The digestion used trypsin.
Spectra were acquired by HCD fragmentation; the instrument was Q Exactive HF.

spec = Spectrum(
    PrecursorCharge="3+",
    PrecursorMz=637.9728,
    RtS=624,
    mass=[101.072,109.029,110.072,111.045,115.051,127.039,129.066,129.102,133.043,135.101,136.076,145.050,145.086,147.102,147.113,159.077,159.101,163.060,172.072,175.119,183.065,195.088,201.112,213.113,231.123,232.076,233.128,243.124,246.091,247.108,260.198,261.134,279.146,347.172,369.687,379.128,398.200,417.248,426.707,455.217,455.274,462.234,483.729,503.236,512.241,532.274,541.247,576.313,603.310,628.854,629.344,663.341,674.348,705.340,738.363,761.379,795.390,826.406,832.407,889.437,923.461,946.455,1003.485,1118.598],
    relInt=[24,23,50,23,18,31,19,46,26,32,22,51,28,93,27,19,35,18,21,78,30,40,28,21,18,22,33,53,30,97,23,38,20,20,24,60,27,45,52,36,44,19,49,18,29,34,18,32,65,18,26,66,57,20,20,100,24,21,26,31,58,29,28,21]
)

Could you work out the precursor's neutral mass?
Using (m/z − 1.00728) × 3, the mass is 1910.897 Da.

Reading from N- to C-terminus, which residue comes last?
Arginine [R].

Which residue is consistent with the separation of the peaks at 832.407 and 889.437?
The gap comes to 57.030. The residue that fits is glycine (G), residue mass 57.021.

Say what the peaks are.
175.12 [y1 +R], 417.25 [y3 +LE], 532.27 [y4 +D], 603.31 [y5 +A], 674.35 [y6 +A], 761.38 [y7 +S], 832.41 [y8 +A], 889.44 [y9 +G], 946.46 [y10 +G], 1003.49 [y11 +G], 213.11 [b5 2+], 738.36 [b10], 369.69 [b10 2+], 795.39 [b11 +G], 398.20 [b11 2+], 426.71 [b12 2+ +G], 455.22 [b13 2+ +G], 483.73 [b14 2+ +G], 512.24 [b15 2+ +G], 663.34 [b9-H2O], 503.24 [b15-H2O 2+], 172.07 [GGG internal]

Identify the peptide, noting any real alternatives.
RPGGGAAGGGGGGGGGASAADLER (0.99)

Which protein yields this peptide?
Uncharacterized protein (CHLRE_11g467580v5, A0A2K3D7D0), residues 2411 to 2434.

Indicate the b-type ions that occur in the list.
b5, b10, b11, b12, b13, b14 and b15.

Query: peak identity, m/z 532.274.
The ion observed at m/z 532.274 is y4. It represents the last 4 residues (DLER), charge 1+.

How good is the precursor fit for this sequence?
The calculated value is m/z 637.9720, and the resulting error is +1.2 ppm.